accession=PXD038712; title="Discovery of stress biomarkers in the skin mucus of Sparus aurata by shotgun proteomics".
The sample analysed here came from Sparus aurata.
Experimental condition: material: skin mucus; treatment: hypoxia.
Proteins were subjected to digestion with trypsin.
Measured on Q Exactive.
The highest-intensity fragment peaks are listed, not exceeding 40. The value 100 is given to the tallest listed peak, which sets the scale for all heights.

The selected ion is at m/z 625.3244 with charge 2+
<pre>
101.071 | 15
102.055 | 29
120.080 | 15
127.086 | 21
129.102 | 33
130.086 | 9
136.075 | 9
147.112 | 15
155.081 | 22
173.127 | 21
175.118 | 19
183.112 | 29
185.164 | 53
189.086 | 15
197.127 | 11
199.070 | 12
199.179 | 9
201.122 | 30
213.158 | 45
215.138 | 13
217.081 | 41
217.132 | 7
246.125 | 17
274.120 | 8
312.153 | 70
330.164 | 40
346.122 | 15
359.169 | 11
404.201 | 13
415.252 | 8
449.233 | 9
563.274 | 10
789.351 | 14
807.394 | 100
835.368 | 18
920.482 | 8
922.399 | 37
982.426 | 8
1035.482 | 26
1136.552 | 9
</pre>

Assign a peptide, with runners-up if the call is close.
ISEIPFNSTNK
ID confidence: secure, 99%

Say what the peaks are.
102.06  imm E
120.08  imm F
129.10  y_1-H2O
130.09  y_1-NH3
147.11  y_1
173.13  a_2
183.11  b_2-H2O
189.09  int ST
199.07  int SE-H2O
201.12  b_2
217.08  int SE
312.15  b_3-H2O
330.16  b_3
359.17  int PFN
404.20  y_7++
449.23  y_4
563.27  y_5
807.39  y_7
920.48  y_8
1136.55  y_10